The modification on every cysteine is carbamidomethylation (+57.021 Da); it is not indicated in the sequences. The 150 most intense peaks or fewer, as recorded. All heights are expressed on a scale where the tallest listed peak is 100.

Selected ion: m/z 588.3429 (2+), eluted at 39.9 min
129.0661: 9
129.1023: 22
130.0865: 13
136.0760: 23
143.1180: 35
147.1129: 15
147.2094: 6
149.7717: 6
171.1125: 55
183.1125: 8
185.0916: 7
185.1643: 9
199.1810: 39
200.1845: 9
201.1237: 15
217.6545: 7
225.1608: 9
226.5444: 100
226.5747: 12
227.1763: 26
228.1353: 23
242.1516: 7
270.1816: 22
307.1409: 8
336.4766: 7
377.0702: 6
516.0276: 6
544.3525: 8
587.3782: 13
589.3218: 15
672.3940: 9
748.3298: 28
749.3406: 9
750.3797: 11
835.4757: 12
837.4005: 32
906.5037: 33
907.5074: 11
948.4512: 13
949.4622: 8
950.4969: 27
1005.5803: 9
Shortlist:
- VAVAYQNAVIK [0.99]
Modified residues: none
Calculated mass: 1174.6710 Da
Share of listed intensity explained: 37%
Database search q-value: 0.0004
Peaks accounted for:
y1-H2O	129.1023
y1-NH3	130.0865
Y immonium	136.0760
a2	143.1180
y1	147.1129
b2	171.1125
int AVA	242.1516
b3	270.1816
y5	544.3525
y6	672.3940
y7	835.4757
y8	906.5037
y8 13C	907.5074
y9	1005.5803

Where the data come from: In terms of species, the sample is from Fomitopsis pinicola. Digestion of the proteins employed trypsin. The instrument was Orbitrap Exploris 480.